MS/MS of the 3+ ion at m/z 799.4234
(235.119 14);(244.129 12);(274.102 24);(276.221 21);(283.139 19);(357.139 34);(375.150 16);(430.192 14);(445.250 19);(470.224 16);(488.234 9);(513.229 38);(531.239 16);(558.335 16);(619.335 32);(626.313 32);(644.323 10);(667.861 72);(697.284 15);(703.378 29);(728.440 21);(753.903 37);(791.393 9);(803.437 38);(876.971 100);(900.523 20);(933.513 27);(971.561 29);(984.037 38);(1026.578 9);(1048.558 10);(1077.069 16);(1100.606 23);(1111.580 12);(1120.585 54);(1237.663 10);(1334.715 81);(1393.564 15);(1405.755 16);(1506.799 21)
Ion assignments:
m/z 445.25: y4
m/z 558.34: y5 +I
m/z 728.44: y7 +GI
m/z 900.52: y9 +TA
m/z 971.56: y10 +A
m/z 1100.61: y11 +E
m/z 1237.66: y12 +H
m/z 619.34: y12²⁺
m/z 1334.72: y13 +P
m/z 667.86: y13²⁺
m/z 1405.76: y14 +A
m/z 703.38: y14²⁺
m/z 1506.80: y15 +T
m/z 753.90: y15²⁺
m/z 803.44: y16²⁺ +V
m/z 876.97: y17²⁺ +F
m/z 933.51: y18²⁺ +I
m/z 984.04: y19²⁺ +T
m/z 1048.56: y20²⁺ +E
m/z 1077.07: y21²⁺ +G
m/z 1120.59: y22²⁺ +S
m/z 244.13: b2 +(carb)-IS
m/z 430.19: b4 +GE
m/z 531.24: b5 +T
m/z 644.32: b6 +I
m/z 791.39: b7 +F
m/z 1111.58: b22²⁺
m/z 283.14: b3-H2O
m/z 513.23: b5-H2O
m/z 626.31: b6-H2O
m/z 235.12: int. PH
m/z 274.10: int. SGE
m/z 375.15: int. SGET
Best candidate: (carb)-ISGETIFVTAPHEATAGIIGVNR - secure, 99%
Monoisotopic mass: 2395.2496 Da | Precursor mass error: -0.5 ppm | Bond coverage: 18 of 22 | Protein match: Clathrin heavy chain 1 (CLTC, Q00610)

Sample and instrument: The sample analysed here came from Homo sapiens. Conditions of this sample: strain: BT-474; material: cultured breast cancer cells; extract: full proteome, hydrophilic strong anion exchange fractionation; fraction: 7. Digestion: trypsin. The spectra were recorded with HCD fragmentation.